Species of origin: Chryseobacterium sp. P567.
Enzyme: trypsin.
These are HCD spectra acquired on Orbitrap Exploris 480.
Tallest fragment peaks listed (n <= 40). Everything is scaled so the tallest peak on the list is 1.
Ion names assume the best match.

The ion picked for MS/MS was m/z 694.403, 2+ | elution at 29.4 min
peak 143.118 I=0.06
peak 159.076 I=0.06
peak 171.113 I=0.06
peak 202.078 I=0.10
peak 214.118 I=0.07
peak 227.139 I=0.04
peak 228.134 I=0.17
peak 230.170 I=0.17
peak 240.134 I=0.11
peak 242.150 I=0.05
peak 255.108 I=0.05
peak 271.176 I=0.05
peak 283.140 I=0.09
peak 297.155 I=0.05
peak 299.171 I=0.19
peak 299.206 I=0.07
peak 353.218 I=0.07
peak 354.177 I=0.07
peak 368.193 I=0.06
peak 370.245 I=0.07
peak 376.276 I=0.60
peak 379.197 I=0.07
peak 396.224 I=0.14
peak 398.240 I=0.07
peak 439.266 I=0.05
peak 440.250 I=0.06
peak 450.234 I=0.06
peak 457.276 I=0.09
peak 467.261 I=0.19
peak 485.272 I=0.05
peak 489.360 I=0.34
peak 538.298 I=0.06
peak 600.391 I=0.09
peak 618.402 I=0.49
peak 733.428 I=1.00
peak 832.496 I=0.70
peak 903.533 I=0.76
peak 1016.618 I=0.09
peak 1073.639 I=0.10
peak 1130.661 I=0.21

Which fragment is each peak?
376.276 is y1 +K[TMT6plex], 489.360 is y2 +I, 618.402 is y3 +E, 733.428 is y4 +D, 832.496 is y5 +V, 903.533 is y6 +A, 1016.618 is y7 +L, 1073.639 is y8 +G, 1130.661 is y9 +G, 159.076 is b2 +AS, 485.272 is b6, 600.391 is y3-H2O, 240.134 is b3-H2O, 297.155 is b4-H2O, 354.177 is b5-H2O, 467.261 is b6-H2O, 538.298 is b7-H2O, 457.276 is a6, 143.118 is GL-CO internal, 171.113 is GL internal, 214.118 is VGG internal, 228.134 is GGL internal, 242.150 is GLA internal, 299.171 is GGLA internal, 230.170 is cleaved tag

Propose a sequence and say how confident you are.
ASVGGLAVDEIK[TMT6plex] - 0.99

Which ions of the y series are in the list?
y1, y2, y3, y4, y5, y6, y7, y8 and y9.